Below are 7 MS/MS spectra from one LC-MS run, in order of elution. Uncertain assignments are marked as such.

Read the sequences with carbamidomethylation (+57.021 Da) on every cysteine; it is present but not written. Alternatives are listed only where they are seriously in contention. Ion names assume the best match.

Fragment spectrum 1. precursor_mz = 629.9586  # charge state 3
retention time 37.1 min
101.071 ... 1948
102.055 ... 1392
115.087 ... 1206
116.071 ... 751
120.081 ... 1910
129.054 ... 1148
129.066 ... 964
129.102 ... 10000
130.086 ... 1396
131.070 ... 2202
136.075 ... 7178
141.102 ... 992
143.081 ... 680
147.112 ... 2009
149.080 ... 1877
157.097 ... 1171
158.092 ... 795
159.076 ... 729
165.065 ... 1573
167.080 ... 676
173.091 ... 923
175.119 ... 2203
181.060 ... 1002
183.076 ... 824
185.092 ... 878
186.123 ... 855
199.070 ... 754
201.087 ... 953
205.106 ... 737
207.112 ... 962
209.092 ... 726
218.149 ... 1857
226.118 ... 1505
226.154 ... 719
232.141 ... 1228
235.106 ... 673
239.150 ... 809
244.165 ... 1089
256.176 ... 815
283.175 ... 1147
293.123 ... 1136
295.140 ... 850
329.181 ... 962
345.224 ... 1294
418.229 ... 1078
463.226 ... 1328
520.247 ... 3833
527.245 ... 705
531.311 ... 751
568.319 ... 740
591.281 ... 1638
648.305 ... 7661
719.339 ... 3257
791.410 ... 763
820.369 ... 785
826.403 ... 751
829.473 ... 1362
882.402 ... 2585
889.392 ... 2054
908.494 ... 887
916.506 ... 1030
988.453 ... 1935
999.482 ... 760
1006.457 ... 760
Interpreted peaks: y8 = 648.305, imm. Y = 136.075, y6 = 520.247, y9 = 719.339, y10 = 882.402, y1 = 175.119, b9-H2O = 889.392, internal AG-CO = 101.071, b10-H2O = 988.453, b2-NH3++ = 120.081, y7 = 591.281, y5 = 463.226, internal AA-CO = 115.087, internal AG = 129.066, internal YA-CO = 207.112, internal AASV = 329.181, b10-H3PO4 = 908.494, b2 = 256.176, b2-NH3 = 239.150, y1-NH3 = 158.092, b8 = 820.369, b10 = 1006.457, internal SA = 159.076, internal AA = 143.081, internal YA = 235.106
Proposed sequence: VRPAS[+79.9663]SAASVYAGAGGSGSR (prob. 45%) / VRPASS[+79.9663]AASVYAGAGGSGSR (prob. 45%) / anything else (prob. 10%)

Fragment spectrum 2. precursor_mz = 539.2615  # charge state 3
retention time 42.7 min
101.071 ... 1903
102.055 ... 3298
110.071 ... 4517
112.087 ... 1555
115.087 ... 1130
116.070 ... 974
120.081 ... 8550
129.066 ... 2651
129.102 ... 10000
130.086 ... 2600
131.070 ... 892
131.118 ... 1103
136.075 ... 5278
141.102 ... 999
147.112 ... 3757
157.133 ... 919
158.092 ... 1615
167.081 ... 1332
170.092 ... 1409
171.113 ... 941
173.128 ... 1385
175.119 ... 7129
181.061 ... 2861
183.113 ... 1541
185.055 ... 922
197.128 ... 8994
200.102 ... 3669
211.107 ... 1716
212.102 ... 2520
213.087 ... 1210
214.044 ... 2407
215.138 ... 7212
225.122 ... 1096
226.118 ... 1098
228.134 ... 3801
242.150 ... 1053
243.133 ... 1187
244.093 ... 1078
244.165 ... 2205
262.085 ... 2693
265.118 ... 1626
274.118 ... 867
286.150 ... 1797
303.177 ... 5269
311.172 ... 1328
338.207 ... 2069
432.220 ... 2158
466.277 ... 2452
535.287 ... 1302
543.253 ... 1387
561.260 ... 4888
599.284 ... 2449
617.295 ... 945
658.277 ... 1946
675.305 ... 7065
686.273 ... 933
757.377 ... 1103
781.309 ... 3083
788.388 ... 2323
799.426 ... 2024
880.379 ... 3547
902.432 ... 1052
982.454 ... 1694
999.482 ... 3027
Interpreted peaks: a2 = 215.138, y1 = 175.119, y5 = 675.305, y2 = 303.177, y4 = 561.260, a1 = 102.055, y8 = 999.482, b5-H2O = 599.284, y6 = 788.388, y3 = 432.220, b3-H2O = 338.207, y5-NH3 = 658.277, imm. Q = 101.071, y2-NH3 = 286.150, y8-NH3 = 982.454, y1-NH3 = 158.092, imm. R-NH3 = 112.087, y4-H2O = 543.253, b2 = 243.133, b2-H2O = 225.122, y7 = 902.432, b5 = 617.295
Proposed sequence: EILNM[+15.9949]PNLNEEQR (prob. 99%)

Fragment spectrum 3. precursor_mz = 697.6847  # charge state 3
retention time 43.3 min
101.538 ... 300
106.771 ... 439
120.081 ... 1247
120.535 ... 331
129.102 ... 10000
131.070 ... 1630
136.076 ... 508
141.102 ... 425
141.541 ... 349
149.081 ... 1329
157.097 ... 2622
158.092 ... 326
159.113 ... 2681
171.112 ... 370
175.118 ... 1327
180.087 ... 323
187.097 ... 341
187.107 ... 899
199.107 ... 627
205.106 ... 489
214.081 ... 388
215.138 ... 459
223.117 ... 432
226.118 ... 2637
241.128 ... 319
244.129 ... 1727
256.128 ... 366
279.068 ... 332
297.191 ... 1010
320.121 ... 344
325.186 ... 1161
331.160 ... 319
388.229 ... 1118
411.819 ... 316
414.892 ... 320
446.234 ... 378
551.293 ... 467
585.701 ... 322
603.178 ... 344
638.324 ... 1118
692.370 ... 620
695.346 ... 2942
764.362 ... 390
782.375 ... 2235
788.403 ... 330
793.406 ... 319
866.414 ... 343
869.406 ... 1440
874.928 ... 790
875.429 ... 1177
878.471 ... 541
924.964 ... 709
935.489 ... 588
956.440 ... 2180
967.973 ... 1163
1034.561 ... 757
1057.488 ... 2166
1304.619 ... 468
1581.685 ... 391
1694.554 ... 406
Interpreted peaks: a2 = 129.102, y7 = 695.346, internal VS-CO = 159.113, b3-H2O = 226.118, b2 = 157.097, y8 = 782.375, y10 = 956.440, y11 = 1057.488, b3 = 244.129, y9 = 869.406, y1 = 175.118, imm. F = 120.081, y17++ 13C = 875.429, y19++ = 967.973, b4-H2O = 325.186, y4 = 388.229, y6 = 638.324, internal VS = 187.107, y17++ = 874.928, b10 = 1034.561, b9 = 935.489, imm. Y = 136.076, y5 = 551.293, y8-H2O = 764.362, internal SSTR[+14.0157] = 446.234, y17-NH3++ = 866.414, y1-NH3 = 158.092
Proposed sequence: GVSVSSTR[+14.0157]FVTSSSGSYGGVR (prob. 85%) / anything else (prob. 15%)

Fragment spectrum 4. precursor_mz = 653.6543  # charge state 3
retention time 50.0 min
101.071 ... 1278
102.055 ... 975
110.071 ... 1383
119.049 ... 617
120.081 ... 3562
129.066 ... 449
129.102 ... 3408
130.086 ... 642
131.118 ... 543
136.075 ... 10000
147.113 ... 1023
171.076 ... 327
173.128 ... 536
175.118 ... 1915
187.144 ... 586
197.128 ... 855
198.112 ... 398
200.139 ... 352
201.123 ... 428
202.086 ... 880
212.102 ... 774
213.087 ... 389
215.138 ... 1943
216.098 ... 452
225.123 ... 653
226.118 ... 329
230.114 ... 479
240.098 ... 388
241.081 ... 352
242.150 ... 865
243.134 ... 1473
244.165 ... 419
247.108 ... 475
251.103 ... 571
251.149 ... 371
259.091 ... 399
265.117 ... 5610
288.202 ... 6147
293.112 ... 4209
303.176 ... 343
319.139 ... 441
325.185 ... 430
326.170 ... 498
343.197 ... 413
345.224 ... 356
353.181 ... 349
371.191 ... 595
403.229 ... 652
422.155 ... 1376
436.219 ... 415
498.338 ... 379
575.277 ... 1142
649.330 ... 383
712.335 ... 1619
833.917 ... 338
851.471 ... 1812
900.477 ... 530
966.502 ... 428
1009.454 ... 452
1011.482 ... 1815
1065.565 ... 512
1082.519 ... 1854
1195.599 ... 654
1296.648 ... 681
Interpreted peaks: imm. Y = 136.075, y2 = 288.202, a2 = 265.117, b2 = 293.112, internal TL = 215.138, y1 = 175.118, y9 = 1082.519, y8 = 1011.482, y6 = 712.335, internal EL = 243.134, imm. H = 110.071, b3 = 422.155, imm. Q = 101.071, y5 = 575.277, imm. E = 102.055, internal LQ = 242.150, internal TL-H2O = 197.128, internal QT-H2O = 212.102, y11 = 1296.648, y10 = 1195.599, internal EL-H2O = 225.123, y3 = 403.229, internal ELQ = 371.191, internal TL-CO = 187.144, internal QT = 230.114, internal AG = 129.066, internal LQT-H2O = 325.185, internal LQT = 343.197, internal EE = 259.091, internal EE-H2O = 241.081, internal ELQ-H2O = 353.181, y14++ = 833.917
Proposed sequence: YEELQTLAGK[+114.0317]HGDDLR (prob. 90%)

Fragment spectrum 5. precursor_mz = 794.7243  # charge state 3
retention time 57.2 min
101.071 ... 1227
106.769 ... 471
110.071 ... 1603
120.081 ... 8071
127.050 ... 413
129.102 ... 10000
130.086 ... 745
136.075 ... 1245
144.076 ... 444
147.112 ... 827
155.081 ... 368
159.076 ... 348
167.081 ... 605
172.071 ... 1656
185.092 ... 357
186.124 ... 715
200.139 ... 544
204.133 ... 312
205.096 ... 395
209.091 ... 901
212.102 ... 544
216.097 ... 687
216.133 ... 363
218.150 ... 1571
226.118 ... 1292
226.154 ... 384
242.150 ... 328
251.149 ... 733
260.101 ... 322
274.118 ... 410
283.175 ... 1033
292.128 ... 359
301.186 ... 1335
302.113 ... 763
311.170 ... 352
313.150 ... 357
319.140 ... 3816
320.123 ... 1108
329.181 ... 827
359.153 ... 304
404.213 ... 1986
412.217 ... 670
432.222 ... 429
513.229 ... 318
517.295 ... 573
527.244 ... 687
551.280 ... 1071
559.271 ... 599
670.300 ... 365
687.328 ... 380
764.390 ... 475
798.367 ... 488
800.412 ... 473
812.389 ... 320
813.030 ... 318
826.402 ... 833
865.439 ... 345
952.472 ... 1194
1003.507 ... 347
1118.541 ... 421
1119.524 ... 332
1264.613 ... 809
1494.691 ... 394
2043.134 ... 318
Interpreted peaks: y1-H2O = 129.102, imm. F = 120.081, b3 = 319.140, y4 = 404.213, b2 = 172.071, y2 = 218.150, imm. Q = 101.071, y9 = 952.472, y5 = 551.280, y1 = 147.112, y3-H2O = 329.181, y12 = 1264.613, b3-NH3 = 302.113, y1-NH3 = 130.086, internal QS = 216.097, internal PS-H2O = 167.081, y2-H2O = 200.139, y7 = 764.390, a2 = 144.076, b4 = 432.222, b10 = 1118.541, internal GF = 205.096, internal PSQ = 313.150, internal PS = 185.092, y8 = 865.439, internal IQ = 242.150, internal KDD = 359.153
Proposed sequence: NGFIQSLKDDPSQSTNVFGEAK (prob. 75%) / anything else (prob. 25%)

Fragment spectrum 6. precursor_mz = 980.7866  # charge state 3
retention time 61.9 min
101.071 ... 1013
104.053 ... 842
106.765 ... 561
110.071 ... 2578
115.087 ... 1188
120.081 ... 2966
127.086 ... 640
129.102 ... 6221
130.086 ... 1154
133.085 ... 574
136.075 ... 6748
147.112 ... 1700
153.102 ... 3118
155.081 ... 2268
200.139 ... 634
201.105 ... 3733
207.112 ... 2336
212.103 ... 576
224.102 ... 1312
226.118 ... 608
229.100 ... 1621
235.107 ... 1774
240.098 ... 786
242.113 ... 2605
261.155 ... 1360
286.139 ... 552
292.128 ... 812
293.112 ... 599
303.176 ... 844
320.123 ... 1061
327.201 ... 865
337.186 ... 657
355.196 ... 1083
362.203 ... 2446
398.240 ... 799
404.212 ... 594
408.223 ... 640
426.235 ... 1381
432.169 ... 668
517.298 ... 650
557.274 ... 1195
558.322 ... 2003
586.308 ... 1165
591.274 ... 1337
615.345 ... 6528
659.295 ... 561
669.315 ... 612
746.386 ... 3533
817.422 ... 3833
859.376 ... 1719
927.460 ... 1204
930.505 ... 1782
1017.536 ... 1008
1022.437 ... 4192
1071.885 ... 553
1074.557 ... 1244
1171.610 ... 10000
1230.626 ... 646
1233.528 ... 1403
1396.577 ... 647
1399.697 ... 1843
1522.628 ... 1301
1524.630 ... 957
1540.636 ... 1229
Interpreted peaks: y12 = 1171.610, imm. Y = 136.075, y6 = 615.345, y1-H2O = 129.102, b8 = 1022.437, y8 = 817.422, internal PM-CO = 201.105, y7 = 746.386, internal GSP = 242.113, imm. H = 110.071, y3 = 362.203, a2 = 207.112, internal PG = 155.081, y5 = 558.322, y14 = 1399.697, y9 = 930.505, b2 = 235.107, b7 = 859.376, y1 = 147.112, internal PM = 229.100, b11 = 1233.528, internal PGSLA = 426.235, y2 = 261.155, b5 = 591.274, internal GSP-H2O = 224.102, b14-H2O = 1522.628, y11 = 1074.557, b14 = 1540.636, internal PGSLAM = 557.274, y12++ = 586.308, y1-NH3 = 130.086, internal PGSL = 355.196, imm. Q = 101.071, y10 = 1017.536, imm. M = 104.053, internal MHY = 432.169, internal PG-CO = 127.086, internal YE = 293.112, internal PGG = 212.103
Proposed sequence: AYEQVMHYPGGYGSPMPGSLAMGPVTNK picked at isotope +1 (prob. 99%)

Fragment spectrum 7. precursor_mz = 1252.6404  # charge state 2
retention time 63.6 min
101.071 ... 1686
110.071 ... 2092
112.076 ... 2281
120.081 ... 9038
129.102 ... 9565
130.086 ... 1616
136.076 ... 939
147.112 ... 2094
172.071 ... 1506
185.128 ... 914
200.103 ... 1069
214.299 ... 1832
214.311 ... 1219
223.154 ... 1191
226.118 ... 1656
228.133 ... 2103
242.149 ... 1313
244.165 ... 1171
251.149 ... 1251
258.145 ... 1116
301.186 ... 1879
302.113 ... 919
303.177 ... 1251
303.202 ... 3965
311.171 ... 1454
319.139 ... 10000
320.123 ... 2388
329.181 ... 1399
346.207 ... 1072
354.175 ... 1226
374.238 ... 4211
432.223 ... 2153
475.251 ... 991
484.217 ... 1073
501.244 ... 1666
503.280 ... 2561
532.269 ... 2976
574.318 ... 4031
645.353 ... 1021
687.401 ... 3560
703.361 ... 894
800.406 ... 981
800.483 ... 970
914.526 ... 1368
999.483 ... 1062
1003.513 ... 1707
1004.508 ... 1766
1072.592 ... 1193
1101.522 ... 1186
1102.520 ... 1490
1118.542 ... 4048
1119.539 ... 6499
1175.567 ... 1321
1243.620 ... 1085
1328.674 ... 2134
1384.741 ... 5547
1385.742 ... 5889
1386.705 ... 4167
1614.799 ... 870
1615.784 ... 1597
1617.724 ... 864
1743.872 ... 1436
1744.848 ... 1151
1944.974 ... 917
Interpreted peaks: b3 = 319.139, y1-H2O = 129.102, imm. F = 120.081, y3 = 374.238, y13 = 1386.705, b10 = 1118.542, y2 = 303.202, y4 = 503.280, b4 = 432.223, y1 = 147.112, b9 13C = 1004.508, b9 = 1003.513, imm. Q = 101.071, y1-NH3 = 130.086, b2 = 172.071, internal IQS-H2O = 311.171, internal IQS = 329.181, b21++ = 1101.522, y16 = 1744.848, precursor-H2O++ = 1243.620, b3-NH3 = 302.113, b18 = 1944.974
Proposed sequence: NGFIQSLKDDPSQSTNVLGEAK[+27.9949]K (prob. 80%) / anything else (prob. 20%)

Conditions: In terms of species, the sample is from Mus musculus. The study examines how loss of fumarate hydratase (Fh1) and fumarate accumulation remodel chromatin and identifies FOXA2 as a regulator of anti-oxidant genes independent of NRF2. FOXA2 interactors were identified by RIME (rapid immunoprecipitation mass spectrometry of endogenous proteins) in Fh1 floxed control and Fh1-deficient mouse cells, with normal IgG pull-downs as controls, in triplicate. Cells dual crosslinked (DSG, formaldehyde), anti-FOXA2 or IgG immunoprecipitation, on-bead trypsin digestion, C18 cleanup; Dionex UltiMate 3000 UHPLC with Q Exactive HF, DDA top 10, HCD 28%, MS1 400-1600 m/z. Experimental condition: strain: Fh1-/- clone 1 cell line; material: cells; genotype: Fh1 knockout; time: 48 hours culture; extract: RIME immunoprecipitation, on-bead tryptic digest. The proteins had been digested by trypsin. The instrument in this experiment was Q Exactive HF; ions were fragmented by HCD.